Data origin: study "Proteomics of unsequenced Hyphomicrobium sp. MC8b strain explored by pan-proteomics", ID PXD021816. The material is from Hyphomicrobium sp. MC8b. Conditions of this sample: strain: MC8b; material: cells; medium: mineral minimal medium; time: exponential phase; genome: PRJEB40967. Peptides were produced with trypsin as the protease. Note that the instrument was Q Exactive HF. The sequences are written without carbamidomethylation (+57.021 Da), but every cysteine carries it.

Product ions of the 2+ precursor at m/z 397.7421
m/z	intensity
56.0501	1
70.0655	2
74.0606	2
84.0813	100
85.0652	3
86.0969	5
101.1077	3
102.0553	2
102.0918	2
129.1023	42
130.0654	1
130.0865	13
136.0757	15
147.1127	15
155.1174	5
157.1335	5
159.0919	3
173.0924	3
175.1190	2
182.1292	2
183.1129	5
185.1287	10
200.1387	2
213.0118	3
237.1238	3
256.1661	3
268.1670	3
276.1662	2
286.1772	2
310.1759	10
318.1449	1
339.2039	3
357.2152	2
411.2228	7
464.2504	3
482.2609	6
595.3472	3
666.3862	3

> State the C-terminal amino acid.
K (lysine).

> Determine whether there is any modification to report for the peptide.
Modifications to report: none.

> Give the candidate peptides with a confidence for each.
KAIATYK (0.99)

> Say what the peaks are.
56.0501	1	unknown
70.0655	2	unknown
74.0606	2	Imm-T
84.0813	100	Imm-K-17
85.0652	3	unknown
86.0969	5	Imm-L/I
101.1077	3	a1
102.0553	2	unknown
102.0918	2	unknown
129.1023	42	y1-18
130.0654	1	unknown
130.0865	13	y1-17
136.0757	15	Imm-Y
147.1127	15	y1
155.1174	5	unknown
157.1335	5	unknown
159.0919	3	unknown
173.0924	3	unknown
175.1190	2	unknown
182.1292	2	b2-18
183.1129	5	b2-17
185.1287	10	unknown
200.1387	2	b2
213.0118	3	unknown
237.1238	3	unknown
256.1661	3	internal-AIA
268.1670	3	internal-IAT-18
276.1662	2	unknown
286.1772	2	internal-IAT
310.1759	10	y2
318.1449	1	unknown
339.2039	3	unknown
357.2152	2	internal-AIAT
411.2228	7	y3
464.2504	3	y4-18
482.2609	6	y4
595.3472	3	y5
666.3862	3	y6

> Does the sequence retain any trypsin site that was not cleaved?
The missed-cleavage count is 1, with no cut after K1.

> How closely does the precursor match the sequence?
The m/z should be 397.7422 in theory, so the error is -0.2 ppm.

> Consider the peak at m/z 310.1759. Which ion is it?
mz=310.1759; ion=y2; description=the last 2 residues (YK), charge 1+